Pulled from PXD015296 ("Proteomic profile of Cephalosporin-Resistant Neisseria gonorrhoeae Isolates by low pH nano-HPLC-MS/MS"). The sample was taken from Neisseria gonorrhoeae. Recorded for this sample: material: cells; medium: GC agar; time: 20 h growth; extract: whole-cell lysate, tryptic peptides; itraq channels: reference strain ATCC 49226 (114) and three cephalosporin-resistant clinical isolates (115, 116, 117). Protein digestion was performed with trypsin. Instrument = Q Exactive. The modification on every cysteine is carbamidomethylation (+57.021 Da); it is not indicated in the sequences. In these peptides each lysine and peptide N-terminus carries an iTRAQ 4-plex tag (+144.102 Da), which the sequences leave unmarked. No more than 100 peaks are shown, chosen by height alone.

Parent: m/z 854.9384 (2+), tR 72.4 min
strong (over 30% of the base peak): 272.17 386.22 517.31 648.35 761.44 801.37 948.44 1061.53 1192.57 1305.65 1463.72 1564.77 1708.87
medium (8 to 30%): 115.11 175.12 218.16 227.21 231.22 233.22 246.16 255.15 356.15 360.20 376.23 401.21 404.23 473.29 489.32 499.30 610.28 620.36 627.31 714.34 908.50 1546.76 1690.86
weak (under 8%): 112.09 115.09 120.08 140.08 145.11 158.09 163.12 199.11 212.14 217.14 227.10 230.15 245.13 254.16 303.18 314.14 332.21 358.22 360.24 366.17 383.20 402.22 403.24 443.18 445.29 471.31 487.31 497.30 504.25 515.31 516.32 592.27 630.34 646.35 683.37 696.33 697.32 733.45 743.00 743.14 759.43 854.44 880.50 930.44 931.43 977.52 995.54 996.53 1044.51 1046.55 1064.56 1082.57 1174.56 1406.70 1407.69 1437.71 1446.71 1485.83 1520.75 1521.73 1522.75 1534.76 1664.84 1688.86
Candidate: TGTLMLFSSPEEPR
Posterior probability: 0.99
PTMs: only the fixed ones | Elemental formula: C72[13C]3H121N18[15N]O24S | Calculated monoisotopic mass: 1707.8624 Da | Precursor error: -0.1 ppm | Share of listed intensity explained: 76% | Backbone bonds with an ion: 12 of 13 | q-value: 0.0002
Peaks accounted for: 1708.87 = precursor, 272.17 = y2, 1192.57 = y10, 1061.53 = y9, 948.44 = y8, 517.31 = b4, 648.35 = b5, 1463.72 = y13, 386.22 = b3-18, 801.37 = y7, 1305.65 = y11, 761.44 = b6, 404.23 = b3, 627.31 = y5, 499.30 = b4-18, 255.15 = y2-17, 489.32 = a4, 218.16 = a1, 620.36 = a5, 115.11 = reporter ion, 714.34 = y6, 175.12 = y1, 356.15 = internal-PEE, 401.21 = y3, 908.50 = b7, 610.28 = y5-17, 246.16 = b1, 376.23 = a3, 227.10 = internal-PE, 145.11 = cleaved tag, 1064.56 = b9-18, 1406.70 = y12, 977.52 = b8-18, 1437.71 = b12, 733.45 = a6, 303.18 = b2, 995.54 = b8, 158.09 = y1-17, 630.34 = b5-18, 245.13 = internal-LM, 120.08 = imm. F, 383.20 = y3-18, 199.11 = internal-PE-28, 1082.57 = b9, 697.32 = y6-17, 443.18 = internal-SPEE, 112.09 = imm. R-17, 217.14 = internal-LM-28, 254.16 = y2-18, 1534.76 = b13, 1174.56 = y10-18, 696.33 = y6-18, 314.14 = internal-SPE, 402.22 = y3 M+1